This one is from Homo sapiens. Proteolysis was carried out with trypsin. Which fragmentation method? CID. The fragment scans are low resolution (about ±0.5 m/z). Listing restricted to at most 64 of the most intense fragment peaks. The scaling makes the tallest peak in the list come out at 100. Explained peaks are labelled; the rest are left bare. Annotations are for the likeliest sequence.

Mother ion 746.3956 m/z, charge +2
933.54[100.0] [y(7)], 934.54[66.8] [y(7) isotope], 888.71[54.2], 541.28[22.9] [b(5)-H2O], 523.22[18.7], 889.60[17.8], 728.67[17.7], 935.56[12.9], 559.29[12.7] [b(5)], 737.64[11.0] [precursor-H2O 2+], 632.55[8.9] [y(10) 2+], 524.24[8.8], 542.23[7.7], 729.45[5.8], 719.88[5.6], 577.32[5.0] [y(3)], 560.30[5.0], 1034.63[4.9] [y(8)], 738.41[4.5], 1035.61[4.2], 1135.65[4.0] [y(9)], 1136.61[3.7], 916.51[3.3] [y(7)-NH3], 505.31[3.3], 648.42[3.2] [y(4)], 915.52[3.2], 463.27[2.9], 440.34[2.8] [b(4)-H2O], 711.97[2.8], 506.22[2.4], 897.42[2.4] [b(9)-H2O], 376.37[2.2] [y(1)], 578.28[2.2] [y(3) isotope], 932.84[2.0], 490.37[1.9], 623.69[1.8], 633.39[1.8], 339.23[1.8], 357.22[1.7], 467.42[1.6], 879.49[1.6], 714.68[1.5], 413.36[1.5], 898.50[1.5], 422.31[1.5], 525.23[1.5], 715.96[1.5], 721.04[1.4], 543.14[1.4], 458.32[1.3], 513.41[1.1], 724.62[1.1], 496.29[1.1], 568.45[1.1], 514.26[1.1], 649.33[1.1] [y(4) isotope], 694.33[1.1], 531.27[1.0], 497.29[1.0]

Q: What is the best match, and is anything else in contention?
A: EVQTTPSTASNK(+229.16) (99%)

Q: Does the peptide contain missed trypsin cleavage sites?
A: No, none.

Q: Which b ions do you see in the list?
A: b5.

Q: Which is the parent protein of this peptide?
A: Lysophosphatidylcholine acyltransferase 2 (LPCAT2, Q7L5N7), residues 517 to 528.